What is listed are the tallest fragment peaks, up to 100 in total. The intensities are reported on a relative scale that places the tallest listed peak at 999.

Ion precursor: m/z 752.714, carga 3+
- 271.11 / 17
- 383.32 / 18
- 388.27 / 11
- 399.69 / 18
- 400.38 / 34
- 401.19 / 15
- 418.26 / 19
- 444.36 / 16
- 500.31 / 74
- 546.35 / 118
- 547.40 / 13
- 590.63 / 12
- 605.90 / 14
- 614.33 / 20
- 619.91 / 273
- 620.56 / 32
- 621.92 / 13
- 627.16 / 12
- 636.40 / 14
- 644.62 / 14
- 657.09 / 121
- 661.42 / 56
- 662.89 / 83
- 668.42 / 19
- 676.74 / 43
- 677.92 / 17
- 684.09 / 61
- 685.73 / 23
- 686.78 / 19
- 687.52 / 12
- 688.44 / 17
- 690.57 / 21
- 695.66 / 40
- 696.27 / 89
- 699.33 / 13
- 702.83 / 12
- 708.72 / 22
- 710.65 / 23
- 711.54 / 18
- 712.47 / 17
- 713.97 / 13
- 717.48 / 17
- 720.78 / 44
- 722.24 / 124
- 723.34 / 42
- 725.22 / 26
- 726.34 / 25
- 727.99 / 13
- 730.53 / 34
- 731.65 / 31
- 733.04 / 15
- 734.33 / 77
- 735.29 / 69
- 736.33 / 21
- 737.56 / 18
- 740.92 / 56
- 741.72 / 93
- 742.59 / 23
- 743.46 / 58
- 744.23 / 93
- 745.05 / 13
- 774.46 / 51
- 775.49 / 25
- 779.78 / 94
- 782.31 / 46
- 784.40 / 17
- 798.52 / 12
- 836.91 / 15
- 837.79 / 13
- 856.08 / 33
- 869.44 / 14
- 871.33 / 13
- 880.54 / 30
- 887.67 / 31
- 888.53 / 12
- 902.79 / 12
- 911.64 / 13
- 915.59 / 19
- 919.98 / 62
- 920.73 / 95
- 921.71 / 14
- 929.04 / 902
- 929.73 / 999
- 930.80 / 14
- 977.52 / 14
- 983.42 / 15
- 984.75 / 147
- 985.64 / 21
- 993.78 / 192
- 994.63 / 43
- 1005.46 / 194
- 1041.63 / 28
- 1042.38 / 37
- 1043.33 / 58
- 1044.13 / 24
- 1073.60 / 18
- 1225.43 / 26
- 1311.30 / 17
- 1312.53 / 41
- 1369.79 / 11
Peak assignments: 546.35 is y4, 547.40 is y4 isotope, 619.91 is y16^3+, 661.42 is y5, 662.89 is y17^3+, 722.24 is y12^2+, 741.72 is b14^2+, 774.46 is y6, 775.49 is y6 isotope, 779.78 is y13^2+, 856.08 is b16^2+, 880.54 is y15^2+, 887.67 is y7, 888.53 is y7 isotope, 929.04 is y16^2+, 984.75 is y17-18^2+, 993.78 is y17^2+, 1041.63 is b19^2+, 1043.33 is y18^2+
Possible sequences:
  GNVEPSDDNRVSVILDKNER (99%)
Modifications: none
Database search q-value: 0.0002
Precursor neutral mass: 2255.120 Da
Order taken from the database: G1-N2, S6-D7, N9-V13, K17-E19

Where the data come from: The study covers Bathymodiolus thermophilus and Bathymodiolus azoricus. Sample details: material: gill tissue. Peptides were generated by digestion with trypsin. The fragment scans are low resolution (about ±0.5 m/z).